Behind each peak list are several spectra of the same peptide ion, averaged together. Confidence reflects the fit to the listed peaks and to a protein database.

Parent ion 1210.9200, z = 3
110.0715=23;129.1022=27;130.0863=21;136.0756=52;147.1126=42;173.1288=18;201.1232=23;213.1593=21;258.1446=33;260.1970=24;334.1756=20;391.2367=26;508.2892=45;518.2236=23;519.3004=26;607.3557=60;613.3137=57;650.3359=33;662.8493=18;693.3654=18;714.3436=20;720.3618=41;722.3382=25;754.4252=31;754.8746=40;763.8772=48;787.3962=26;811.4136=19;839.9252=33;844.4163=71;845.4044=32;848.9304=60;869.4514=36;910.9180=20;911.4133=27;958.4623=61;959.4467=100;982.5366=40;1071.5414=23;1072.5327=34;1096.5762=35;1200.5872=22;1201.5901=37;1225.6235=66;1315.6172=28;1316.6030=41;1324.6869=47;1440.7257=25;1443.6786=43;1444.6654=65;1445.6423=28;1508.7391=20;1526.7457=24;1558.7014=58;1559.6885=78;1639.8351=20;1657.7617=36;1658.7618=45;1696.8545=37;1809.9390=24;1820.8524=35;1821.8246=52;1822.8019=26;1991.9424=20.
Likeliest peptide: SLGIHVFDLNEVDSLGIYVDGADEIN(deam)GHMQMIK, probability 99%
Mods: deamidation on N26
Elemental formula: C159H248N40O53S2
Share of listed intensity explained: 75%
Cleavages seen: 28 of 32
Species: Escherichia coli
Order not fixed by the main ion series: S1-L2, I4-H5, G21-A22, D23-E24
Assignments:
ion	m/z
y1+	147.11
y2+	260.20
y3+	391.24
y4+	519.30
y5+	650.34
y6+	787.40
y7+	844.42
y8+	959.45
y9+	1072.53
y11+	1316.60
y13+	1444.67
y14+	1559.69
y15+	1658.76
y16+	1821.82
y16++	911.41
b2+	201.12
b3+	258.14
b5+	508.29
b6+	607.36
b7+	754.43
b8+	869.45
b9+	982.54
b10+	1096.58
b11+	1225.62
b11++	613.31
b12+	1324.69
b12++	662.85
b13++	720.36
b14+	1526.75
b14++	763.88
b15+	1639.84
b16+	1696.85
b16++	848.93
b17+	1809.94
y1-H2O+	129.10
y1-NH3+	130.09
b14-H2O+	1508.74
b14-H2O++	754.87
b15-H2O++	811.41
b16-H2O++	839.93
a2+	173.13
int(GIY)	334.18
Imm-H	110.07
Imm-Y	136.08
y16+ M+1	1822.80

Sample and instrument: Source organism: Escherichia coli. Note that fragmentation was by HCD.